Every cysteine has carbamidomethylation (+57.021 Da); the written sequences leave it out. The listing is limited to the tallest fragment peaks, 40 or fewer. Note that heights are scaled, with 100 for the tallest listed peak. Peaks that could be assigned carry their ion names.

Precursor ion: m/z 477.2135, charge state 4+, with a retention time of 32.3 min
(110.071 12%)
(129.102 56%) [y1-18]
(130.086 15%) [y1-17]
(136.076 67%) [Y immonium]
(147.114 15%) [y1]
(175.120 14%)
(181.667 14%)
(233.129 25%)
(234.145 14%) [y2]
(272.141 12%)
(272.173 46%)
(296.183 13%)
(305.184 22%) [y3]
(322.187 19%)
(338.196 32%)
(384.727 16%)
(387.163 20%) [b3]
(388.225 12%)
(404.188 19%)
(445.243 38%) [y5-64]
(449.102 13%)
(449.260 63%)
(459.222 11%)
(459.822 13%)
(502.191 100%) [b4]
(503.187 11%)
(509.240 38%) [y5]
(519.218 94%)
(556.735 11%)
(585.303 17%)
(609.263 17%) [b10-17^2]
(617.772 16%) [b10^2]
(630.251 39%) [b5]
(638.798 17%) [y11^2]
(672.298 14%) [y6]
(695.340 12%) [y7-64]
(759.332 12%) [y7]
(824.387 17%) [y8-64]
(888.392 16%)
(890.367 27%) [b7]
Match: DRDDQPYKESYGM(ox)ASK (99%)
Calculated mass: 1904.8211 Da
Mass error: +2.0 ppm
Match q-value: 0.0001
Species: Mycobacterium tuberculosis
Measured neutral mass: 1904.825 Da

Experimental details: The sample is from Mycobacterium tuberculosis H37Rv. The digestion used trypsin. The data come from Orbitrap Eclipse.